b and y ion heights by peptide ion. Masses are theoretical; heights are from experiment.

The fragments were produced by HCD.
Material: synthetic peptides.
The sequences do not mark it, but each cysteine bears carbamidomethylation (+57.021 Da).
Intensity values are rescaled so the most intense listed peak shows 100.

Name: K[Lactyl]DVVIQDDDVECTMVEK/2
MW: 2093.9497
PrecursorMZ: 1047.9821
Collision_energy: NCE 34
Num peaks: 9
147.113 4 y1
276.155 5 y2
316.150 52 b2
375.224 5 y3
415.219 100 b3
506.264 10 y4
514.287 20 b4
607.312 6 y5
627.371 3 b5

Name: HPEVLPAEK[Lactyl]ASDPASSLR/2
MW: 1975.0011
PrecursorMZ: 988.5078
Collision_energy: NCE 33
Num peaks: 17
175.119 9 y1
235.119 44 b2
364.162 3 b3
463.230 13 b4
576.314 19 b5
630.357 100 y6
700.854 4 y13²⁺
757.396 3 y14²⁺
903.453 5 y9
1103.569 6 y10
1232.612 5 y11
1346.659 7 b12
1400.702 59 y13
1513.786 15 y14
1612.854 10 y15
1741.897 11 y16
1838.949 5 y17

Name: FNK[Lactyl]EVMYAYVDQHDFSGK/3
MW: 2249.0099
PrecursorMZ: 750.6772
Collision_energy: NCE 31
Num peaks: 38
147.113 44 y1
204.134 32 y2
262.119 63 b2
291.166 34 y3
345.664 1 y6²⁺
409.693 8 y7²⁺
411.197 7 b6²⁺
438.235 44 y4
462.235 72 b3
467.207 38 y8²⁺
492.728 5 b7²⁺
516.741 27 y9²⁺
528.247 3 b8²⁺
591.277 9 b4
598.273 33 y10²⁺
633.791 60 y11²⁺
659.313 21 b10²⁺
690.346 59 b5
715.323 65 y12²⁺
716.826 5 b11²⁺
780.843 12 y13²⁺
780.856 12 b12²⁺
818.379 29 y7
821.386 9 b6
830.377 33 y14²⁺
849.385 6 b13²⁺
894.898 10 y15²⁺
933.406 100 y8
980.433 2 b15²⁺
1032.474 79 y9
1055.487 4 b8
1195.538 57 y10
1266.575 13 y11
1429.638 43 y12
1560.679 9 y13
1560.704 2 b12
1659.747 4 y14
1788.790 2 y15

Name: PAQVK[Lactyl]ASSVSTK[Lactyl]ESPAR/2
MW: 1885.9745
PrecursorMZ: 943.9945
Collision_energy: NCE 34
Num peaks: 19
169.097 13 b2
175.119 13 y1
297.156 90 b3
343.209 10 y3
396.224 27 b4
430.241 20 y4
559.283 11 y5
596.340 13 b5
667.377 8 b6
754.409 7 b7
759.400 9 y6
860.447 11 y7
947.479 40 y8
1046.548 17 y9
1133.580 30 y10
1220.612 50 y11
1291.649 100 y12
1491.765 72 y13
1590.833 32 y14

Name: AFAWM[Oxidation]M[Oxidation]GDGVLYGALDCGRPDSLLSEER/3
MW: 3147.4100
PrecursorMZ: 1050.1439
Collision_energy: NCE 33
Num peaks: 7
175.119 100 y1
219.113 43 b2
290.150 40 b3
304.162 47 y2
833.436 59 y7
1045.516 41 y9
1190.066 49 y22²⁺

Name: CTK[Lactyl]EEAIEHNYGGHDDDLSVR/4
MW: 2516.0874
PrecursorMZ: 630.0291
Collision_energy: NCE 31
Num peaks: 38
175.119 86 y1
262.086 2 b2
274.187 11 y2
361.219 23 y3
462.202 10 b3
474.303 69 y4
478.725 15 y8²⁺
483.210 1 b11³⁺
495.555 44 y13³⁺
502.217 10 b12³⁺
507.236 21 y9²⁺
535.747 20 y10²⁺
538.569 16 y14³⁺
576.264 66 y15³⁺
589.330 38 y5
599.943 25 y16³⁺
617.278 21 y11²⁺
642.957 61 y17³⁺
674.300 100 y12²⁺
685.972 34 y18³⁺
704.357 48 y6
742.829 78 y13²⁺
752.677 92 y19³⁺
752.822 1 b12²⁺
786.359 9 y20³⁺
807.351 72 y14²⁺
819.384 91 y7
863.893 45 y15²⁺
899.411 24 y16²⁺
904.408 10 b7
956.443 21 y8
963.932 33 y17²⁺
1013.465 13 y9
1028.454 17 y18²⁺
1070.486 19 y10
1128.512 2 y19²⁺
1233.549 12 y11
1347.592 5 y12

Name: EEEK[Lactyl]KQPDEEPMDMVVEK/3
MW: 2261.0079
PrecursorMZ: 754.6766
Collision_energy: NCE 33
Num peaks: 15
147.113 60 y1
259.092 13 b2
276.155 17 y2
375.224 18 y3
474.292 17 y4
474.730 79 y8²⁺
605.333 23 y5
720.360 33 y6
844.405 12 b6
851.400 17 y7
948.453 100 y8
1056.484 14 b8
1077.495 12 y9
1206.538 14 y10
1418.618 23 y12

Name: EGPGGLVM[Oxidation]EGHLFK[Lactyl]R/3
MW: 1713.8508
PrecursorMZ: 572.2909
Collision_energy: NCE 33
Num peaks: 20
175.119 47 y1
187.071 7 b2
284.124 3 b3
375.235 21 y2
386.727 15 y5²⁺
415.238 18 y6²⁺
479.759 12 y7²⁺
522.303 64 y3
553.277 65 y8²⁺
602.811 83 y9²⁺
635.388 62 y4
659.353 24 y10²⁺
687.864 44 y11²⁺
716.374 100 y12²⁺
764.901 14 y13²⁺
772.446 32 y5
829.468 71 y6
958.510 64 y7
1105.546 31 y8
1204.614 6 y9

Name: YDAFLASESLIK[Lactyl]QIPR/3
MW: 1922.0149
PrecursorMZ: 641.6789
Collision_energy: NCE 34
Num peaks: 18
175.119 32 y1
272.172 68 y2
279.098 31 b2
350.135 24 b3
357.219 8 y5²⁺
385.256 22 y3
413.761 7 y6²⁺
513.314 57 y4
610.287 5 b5
681.324 6 b6
713.430 100 y5
826.515 67 y6
897.399 6 b8
939.599 16 y7
1026.631 26 y8
1155.673 4 y9
1242.705 8 y10
1313.742 5 y11